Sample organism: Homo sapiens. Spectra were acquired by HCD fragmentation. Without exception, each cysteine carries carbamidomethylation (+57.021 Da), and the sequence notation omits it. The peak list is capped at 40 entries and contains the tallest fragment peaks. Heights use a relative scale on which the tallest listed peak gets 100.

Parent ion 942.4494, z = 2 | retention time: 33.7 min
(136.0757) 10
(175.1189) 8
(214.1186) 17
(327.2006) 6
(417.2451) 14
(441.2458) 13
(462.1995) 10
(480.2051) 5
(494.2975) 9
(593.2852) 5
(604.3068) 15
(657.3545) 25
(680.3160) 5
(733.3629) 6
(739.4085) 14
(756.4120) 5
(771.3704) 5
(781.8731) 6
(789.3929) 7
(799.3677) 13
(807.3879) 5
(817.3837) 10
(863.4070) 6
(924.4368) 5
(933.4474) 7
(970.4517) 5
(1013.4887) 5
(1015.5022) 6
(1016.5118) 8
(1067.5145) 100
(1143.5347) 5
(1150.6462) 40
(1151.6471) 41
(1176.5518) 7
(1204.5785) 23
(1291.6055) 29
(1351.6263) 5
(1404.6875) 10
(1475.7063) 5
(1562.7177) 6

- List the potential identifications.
  * SAYSALSHPYFQDLER: very strong

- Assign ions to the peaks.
  136.0757 [Y immonium], 175.1189 [y1], 417.2451 [y3], 462.1995 [b5-H2O], 480.2051 [b5], 593.2852 [b6], 680.3160 [b7], 781.8731 [y13^2], 789.3929 [y6-H2O], 799.3677 [b8-H2O], 807.3879 [y6], 817.3837 [b8], 863.4070 [y14^2], 933.4474 [prec-H2O^2], 970.4517 [y7], 1067.5145 [y8], 1204.5785 [y9], 1291.6055 [y10], 1404.6875 [y11], 1475.7063 [y12], 1562.7177 [b14-H2O]

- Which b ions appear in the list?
  b5, b6, b7 and b8.

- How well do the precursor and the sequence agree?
  Error -0.4 ppm vs. calculated m/z 942.4498.